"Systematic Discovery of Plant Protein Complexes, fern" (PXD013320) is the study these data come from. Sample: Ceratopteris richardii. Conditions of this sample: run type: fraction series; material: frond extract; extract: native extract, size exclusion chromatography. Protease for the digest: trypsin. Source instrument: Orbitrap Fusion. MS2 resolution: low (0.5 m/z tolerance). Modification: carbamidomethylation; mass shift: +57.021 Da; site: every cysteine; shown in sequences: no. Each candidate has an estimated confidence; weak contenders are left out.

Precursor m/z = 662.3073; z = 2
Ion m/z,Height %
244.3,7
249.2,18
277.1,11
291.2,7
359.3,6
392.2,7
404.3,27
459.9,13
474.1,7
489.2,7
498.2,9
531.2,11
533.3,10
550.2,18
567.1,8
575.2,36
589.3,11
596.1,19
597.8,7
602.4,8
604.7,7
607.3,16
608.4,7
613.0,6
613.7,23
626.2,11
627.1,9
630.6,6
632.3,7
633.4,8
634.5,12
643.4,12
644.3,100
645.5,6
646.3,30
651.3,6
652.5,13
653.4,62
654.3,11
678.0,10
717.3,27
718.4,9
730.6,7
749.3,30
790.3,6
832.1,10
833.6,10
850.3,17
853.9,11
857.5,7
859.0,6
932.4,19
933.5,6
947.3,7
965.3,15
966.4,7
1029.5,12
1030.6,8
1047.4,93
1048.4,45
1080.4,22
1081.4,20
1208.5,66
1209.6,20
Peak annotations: 244.3 is y2; 474.1 is y4; 575.2 is y5; 646.3 is y6; 717.3 is y7; 932.4 is y9; 1047.4 is y10; 277.1 is b2; 392.2 is b3; 607.3 is b5; 749.3 is b7; 850.3 is b8; 965.3 is b9; 1080.4 is b10; 1208.5 is b11; 589.3 is b5-H2O; 947.3 is b9-H2O; 249.2 is a2; 653.4 is parent-H2O++; 608.4 is b5 13C; 718.4 is y7 13C; 933.5 is y9 13C; 966.4 is b9 13C; 1048.4 is y10 13C; 1209.6 is b11 13C
Sequence: YIDSQAATDDKP [99%]
Mods: none
Monoisotopic mass: 1322.5990 Da
Precursor error: +0.8 ppm
Share of listed intensity explained: 55%
Bond coverage: 9 of 11
Protein: assimilatory sulfite reductase (ferredoxin) (KP509_16G077400, A0A8T2T4Q0)
Observed mass: 1322.600 Da
Stretches of unproven order: Y1-I2, S4-Q5